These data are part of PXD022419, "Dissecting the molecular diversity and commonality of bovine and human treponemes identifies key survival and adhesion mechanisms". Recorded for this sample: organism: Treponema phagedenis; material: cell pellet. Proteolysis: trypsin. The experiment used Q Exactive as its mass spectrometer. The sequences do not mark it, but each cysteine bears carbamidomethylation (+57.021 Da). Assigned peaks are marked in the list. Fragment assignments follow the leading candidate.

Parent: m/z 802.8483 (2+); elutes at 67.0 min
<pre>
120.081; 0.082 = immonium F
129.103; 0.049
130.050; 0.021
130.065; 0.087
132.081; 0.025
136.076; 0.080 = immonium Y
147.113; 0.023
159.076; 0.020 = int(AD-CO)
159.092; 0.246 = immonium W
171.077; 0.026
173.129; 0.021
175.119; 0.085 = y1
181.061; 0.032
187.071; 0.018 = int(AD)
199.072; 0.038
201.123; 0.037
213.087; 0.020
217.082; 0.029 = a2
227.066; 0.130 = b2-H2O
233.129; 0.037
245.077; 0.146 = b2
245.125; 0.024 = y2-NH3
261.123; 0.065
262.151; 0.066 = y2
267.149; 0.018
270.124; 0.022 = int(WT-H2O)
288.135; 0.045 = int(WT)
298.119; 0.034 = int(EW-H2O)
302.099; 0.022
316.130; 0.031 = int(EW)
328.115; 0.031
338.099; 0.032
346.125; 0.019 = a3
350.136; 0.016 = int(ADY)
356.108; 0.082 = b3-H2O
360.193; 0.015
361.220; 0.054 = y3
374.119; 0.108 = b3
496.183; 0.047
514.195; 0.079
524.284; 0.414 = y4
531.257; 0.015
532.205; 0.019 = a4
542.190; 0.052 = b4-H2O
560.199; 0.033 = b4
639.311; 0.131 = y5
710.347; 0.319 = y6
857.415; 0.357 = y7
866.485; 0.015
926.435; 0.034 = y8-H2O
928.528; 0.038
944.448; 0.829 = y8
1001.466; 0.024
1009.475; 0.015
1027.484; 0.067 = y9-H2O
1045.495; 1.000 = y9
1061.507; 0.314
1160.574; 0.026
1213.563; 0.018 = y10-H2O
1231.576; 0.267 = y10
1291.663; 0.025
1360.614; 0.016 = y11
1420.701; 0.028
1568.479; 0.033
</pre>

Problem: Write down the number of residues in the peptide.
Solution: 13 residues in total.

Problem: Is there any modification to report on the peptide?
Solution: No modification to report.

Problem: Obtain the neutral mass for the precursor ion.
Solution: 1603.682 Da, obtained as 2 × (m/z − 1.00728).

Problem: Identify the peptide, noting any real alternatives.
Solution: EDEWTSFADYVSR (very strong, 99%)